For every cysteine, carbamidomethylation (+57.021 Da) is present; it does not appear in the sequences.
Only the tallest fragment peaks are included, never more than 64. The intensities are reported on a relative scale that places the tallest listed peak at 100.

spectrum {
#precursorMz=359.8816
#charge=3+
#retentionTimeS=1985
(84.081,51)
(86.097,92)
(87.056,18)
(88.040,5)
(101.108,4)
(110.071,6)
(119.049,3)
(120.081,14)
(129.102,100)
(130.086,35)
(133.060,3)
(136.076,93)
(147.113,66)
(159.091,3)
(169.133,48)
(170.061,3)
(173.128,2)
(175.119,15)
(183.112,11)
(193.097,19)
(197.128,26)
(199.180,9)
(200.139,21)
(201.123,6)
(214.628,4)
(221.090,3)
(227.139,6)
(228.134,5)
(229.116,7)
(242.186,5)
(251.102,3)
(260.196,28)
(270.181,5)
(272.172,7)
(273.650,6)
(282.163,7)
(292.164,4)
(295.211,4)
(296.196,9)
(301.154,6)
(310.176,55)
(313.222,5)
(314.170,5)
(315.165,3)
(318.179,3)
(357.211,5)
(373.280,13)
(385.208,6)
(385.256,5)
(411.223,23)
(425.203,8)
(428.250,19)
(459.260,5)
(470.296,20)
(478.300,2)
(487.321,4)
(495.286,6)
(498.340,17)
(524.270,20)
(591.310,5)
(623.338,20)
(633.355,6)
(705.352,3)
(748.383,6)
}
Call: AKIDYNLLK
Probability correct: 0.99
Mods: none
Precursor error: -0.0 ppm
Matched intensity: 66%
Backbone bonds with an ion: 7 of 8
Neutral mass: 1076.623 Da
Peak assignments: 84.081 = Imm-K-NH3, 86.097 = Imm-L/I, 87.056 = Imm-N, 88.040 = Imm-D, 101.108 = Imm-K, 129.102 = y1-H2O, 130.086 = y1-NH3, 136.076 = Imm-Y, 147.113 = y1, 183.112 = b2-NH3, 200.139 = b2, 201.123 = int ID-CO, 214.628 = b4(2+), 228.134 = int NL, 229.116 = int ID, 242.186 = y2-H2O, 260.196 = y2, 295.211 = b3-H2O, 296.196 = b3-NH3, 313.222 = b3, 357.211 = int KID, 373.280 = y3, 411.223 = b4-NH3, 428.250 = b4, 470.296 = y4-NH3, 487.321 = y4, 495.286 = y8-NH3(2+), 591.310 = b5, 633.355 = y5-NH3, 705.352 = b6, 748.383 = y6-NH3

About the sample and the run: Enzyme used for proteolysis: trypsin.